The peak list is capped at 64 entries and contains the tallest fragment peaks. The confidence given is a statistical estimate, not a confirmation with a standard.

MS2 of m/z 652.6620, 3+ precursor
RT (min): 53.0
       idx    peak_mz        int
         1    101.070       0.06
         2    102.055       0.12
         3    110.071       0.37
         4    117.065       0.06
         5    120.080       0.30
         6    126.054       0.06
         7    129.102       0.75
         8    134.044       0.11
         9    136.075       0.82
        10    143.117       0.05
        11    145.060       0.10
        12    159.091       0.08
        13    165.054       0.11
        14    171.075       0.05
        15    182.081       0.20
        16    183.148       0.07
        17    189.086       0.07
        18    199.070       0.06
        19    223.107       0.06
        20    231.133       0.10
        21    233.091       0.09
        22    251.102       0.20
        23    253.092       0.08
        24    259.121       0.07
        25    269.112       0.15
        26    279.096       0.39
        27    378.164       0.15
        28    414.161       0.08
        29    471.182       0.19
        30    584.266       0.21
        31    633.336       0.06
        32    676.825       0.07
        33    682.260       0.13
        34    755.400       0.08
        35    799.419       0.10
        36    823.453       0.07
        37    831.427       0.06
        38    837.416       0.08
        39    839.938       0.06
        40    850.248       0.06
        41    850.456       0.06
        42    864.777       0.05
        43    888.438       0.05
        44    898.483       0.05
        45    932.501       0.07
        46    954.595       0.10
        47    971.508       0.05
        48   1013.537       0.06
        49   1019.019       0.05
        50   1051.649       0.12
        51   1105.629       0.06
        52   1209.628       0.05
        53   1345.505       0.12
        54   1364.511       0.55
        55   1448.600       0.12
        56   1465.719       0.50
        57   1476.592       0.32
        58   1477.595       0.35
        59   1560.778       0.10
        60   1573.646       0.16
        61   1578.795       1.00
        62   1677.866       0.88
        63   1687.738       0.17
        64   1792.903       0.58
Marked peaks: 414.161 y3, 471.182 y4, 584.266 y5, 837.416 y8, 676.825 y12++, 1465.719 y13, 1578.795 y14, 1677.866 y15, 1792.903 y16, 279.096 b2, 378.164 b3, 1560.778 y14-H2O, 888.438 y16-NH3++, 831.427 b15-H2O++, 251.102 a2, 633.336 internal-PVLGHE, 102.055 immonium E, 110.071 immonium H, 136.075 immonium Y
Rank 1: YDVIIRMNNGPVLGHEE, 99%
PTMs: none | Formula: C85H134N24O27S | Calculated mass: 1954.9571 Da | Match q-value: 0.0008 | From protein: Type 2 lactosamine alpha-2,3-sialyltransferase (ST3GAL6, Q6H8M7) | Protein's organism: Bos taurus | Observed mass: 1954.964 Da | Residues the ladder does not order: R6-N9, G10-V12, H15-E17

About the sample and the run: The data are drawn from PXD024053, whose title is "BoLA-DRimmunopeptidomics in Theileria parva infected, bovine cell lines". Biological source: Bos taurus. Immunopeptidomics of Theileria parva-infected bovine lymphocyte cell lines with defined BoLA genotypes, to identify parasite peptides presented by BoLA-I and BoLA-DR as candidate T-cell antigens. These runs hold BoLA-DR (ILA-21) eluted peptides from individual cell lines, split into pooled odd and even HPLC fractions. No protease was used to prepare these peptides.